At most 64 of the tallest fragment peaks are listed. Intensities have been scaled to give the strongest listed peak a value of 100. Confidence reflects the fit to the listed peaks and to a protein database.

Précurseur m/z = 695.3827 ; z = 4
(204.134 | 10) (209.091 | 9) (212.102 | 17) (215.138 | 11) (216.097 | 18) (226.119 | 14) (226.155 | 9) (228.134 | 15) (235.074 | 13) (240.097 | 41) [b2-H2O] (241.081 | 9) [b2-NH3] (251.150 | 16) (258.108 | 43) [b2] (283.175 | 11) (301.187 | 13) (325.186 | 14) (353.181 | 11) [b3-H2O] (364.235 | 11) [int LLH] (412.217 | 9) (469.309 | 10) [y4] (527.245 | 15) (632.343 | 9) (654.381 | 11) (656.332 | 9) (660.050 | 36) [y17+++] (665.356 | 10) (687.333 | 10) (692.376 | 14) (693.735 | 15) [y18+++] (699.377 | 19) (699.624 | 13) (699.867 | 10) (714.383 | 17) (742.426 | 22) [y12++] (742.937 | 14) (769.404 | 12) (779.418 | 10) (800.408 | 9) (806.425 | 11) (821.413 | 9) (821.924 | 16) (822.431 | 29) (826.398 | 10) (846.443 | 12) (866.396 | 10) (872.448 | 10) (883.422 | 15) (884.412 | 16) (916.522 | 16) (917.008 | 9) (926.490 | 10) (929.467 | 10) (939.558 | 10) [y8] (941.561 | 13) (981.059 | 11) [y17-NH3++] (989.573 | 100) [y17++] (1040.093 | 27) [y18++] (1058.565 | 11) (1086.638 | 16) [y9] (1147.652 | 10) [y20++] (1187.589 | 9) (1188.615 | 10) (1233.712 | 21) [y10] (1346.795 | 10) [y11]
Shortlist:
  EQINSQTPGNLLHLFFTNVRPPKK (highly likely, 90%)
Intensity explained: 41%; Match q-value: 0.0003; Protein: HECT domain E3 ubiquitin protein ligase 4 (Hectd4, E9Q2E4); Protein positions: 3707-3730; Measured neutral mass: 2777.502 Da

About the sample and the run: organism=Mus musculus. Experimental condition: strain: NRAS-mutated mouse melanoma cells; material: cultured melanoma cells; medium: HAM F-12 with 10% fetal bovine serum; extract: anti-ARAF immunoprecipitation, on-bead tryptic digest. The protease here was trypsin. Fragmentation was carried out by HCD, with Q Exactive HF-X as the instrument.